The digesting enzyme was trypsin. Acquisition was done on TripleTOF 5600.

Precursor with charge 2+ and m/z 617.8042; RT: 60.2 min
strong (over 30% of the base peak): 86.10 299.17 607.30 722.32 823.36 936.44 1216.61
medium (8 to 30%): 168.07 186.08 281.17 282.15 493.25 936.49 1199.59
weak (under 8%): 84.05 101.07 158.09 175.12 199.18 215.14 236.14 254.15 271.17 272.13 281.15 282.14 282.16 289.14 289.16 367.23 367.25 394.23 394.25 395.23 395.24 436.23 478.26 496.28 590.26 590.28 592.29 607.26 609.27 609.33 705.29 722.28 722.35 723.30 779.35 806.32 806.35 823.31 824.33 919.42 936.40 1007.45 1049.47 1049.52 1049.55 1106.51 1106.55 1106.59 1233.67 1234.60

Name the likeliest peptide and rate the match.
QGLLTDNGFNR [firm, 99%]

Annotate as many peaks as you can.
84.05 (imm. Q-NH3) | 86.10 (imm. L/I) | 101.07 (a1+) | 158.09 (a2+) | 168.07 (b2-H2O+) | 175.12 (y1+) | 186.08 (b2+) | 215.14 (internal LT) | 271.17 (a3+) | 272.13 (y2-NH3+) | 281.17 (b3-H2O+) | 282.15 (b3-NH3+) | 289.16 (y2+) | 299.17 (b3+) | 394.25 (b4-H2O+) | 395.23 (b4-NH3+) | 436.23 (y3+) | 493.25 (y4+) | 496.28 (b5-NH3+) | 590.26 (y5-NH3+) | 607.30 (y5+) | 705.29 (y6-NH3+) | 722.32 (y6+) | 806.35 (y7-NH3+) | 823.36 (y7+) | 919.42 (y8-NH3+) | 936.44 (y8+) | 1049.55 (y9+) | 1106.55 (y10+) | 1234.60 (parent+)